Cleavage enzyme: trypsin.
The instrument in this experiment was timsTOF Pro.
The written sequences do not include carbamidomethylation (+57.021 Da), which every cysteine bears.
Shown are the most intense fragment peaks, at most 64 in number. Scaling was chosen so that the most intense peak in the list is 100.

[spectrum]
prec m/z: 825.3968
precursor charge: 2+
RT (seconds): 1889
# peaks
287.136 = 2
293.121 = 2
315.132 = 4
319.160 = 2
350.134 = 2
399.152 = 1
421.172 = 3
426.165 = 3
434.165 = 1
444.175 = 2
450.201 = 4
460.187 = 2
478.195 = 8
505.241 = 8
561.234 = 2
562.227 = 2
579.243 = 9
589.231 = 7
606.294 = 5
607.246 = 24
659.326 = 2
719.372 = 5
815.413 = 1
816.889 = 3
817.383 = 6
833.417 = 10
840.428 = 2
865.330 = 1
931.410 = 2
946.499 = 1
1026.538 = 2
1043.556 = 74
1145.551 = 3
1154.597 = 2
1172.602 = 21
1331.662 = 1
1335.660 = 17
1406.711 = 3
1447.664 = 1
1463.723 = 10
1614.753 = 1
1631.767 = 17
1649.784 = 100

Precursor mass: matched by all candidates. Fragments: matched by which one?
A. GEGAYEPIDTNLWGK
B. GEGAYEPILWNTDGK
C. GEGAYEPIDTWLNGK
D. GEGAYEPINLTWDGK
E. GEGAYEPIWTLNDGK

GEGAYEPINLTWDGK, option D.

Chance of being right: 99%
Fragment annotation:
319.160  y3
505.241  y4
606.294  y5
719.372  y6
833.417  y7
946.499  y8
1043.556  y9
1172.602  y10
1335.660  y11
1406.711  y12
1463.723  y13
315.132  b4
478.195  b5
607.246  b6
817.383  b8
931.410  b9
1145.551  b11
815.413  y7-H2O
1026.538  y9-NH3
1154.597  y10-H2O
659.326  y11-H2O++
460.187  b5-H2O
589.231  b6-H2O
287.136  a4
450.201  a5
579.243  a6
816.889  precursor-NH3++
1649.784  precursor
421.172  int(EGAY)